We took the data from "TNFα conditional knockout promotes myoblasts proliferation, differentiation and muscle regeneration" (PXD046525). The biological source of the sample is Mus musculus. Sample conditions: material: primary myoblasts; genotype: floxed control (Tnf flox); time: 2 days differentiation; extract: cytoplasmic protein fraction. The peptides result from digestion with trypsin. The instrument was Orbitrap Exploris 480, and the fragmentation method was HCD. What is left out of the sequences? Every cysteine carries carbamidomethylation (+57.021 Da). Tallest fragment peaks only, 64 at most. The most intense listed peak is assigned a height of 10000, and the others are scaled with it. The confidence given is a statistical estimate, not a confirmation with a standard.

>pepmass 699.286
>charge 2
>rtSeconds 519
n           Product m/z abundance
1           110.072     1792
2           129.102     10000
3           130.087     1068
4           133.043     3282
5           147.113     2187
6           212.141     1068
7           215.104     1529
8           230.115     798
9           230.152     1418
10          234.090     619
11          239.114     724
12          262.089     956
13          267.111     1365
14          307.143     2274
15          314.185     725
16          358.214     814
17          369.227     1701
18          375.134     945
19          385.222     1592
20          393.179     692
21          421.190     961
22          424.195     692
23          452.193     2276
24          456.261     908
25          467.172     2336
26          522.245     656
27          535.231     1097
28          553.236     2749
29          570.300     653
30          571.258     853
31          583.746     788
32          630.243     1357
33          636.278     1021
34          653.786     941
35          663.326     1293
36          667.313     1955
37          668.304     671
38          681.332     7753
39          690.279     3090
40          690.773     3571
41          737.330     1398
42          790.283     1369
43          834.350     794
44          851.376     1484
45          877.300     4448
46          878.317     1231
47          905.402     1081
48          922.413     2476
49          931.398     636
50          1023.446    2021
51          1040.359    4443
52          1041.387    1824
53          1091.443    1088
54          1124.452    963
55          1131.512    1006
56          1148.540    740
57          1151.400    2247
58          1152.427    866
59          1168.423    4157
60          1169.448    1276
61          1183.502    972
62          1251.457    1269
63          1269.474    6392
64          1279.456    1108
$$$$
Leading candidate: KTQYSCYCCK (almost certain)
Modified residues: only the fixed ones
Chemical formula: C57H88N16O19S3
Matched intensity: 51%
Cleavages seen: 9 of 9
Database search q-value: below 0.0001
Protein's organism: Mus musculus
Residues the ladder does not order: none
Matched peaks: 129.102 = y1-H2O | 130.087 = y1-NH3 | 133.043 = imm C(cam) | 147.113 = y1 | 212.141 = b2-H2O | 230.152 = b2 | 307.143 = y2 | 358.214 = b3 | 393.179 = int(TQY) | 467.172 = y3 | 630.243 = y4 | 690.279 = parent-H2O 2+ | 690.773 = parent-NH3 2+ | 790.283 = y5 | 877.300 = y6 | 931.398 = b7 | 1040.359 = y7 | 1091.443 = b8 | 1151.400 = y8-NH3 | 1168.423 = y8 | 1251.457 = b9 | 1269.474 = y9
Further peaks fit a co-eluting peptide: VDCTANTNTCNK, 2+, precursor 699.29. Ions: 215.104 = b2 | 375.134 = b3 | 636.278 = y5 | 737.330 = y6 | 1023.446 = y9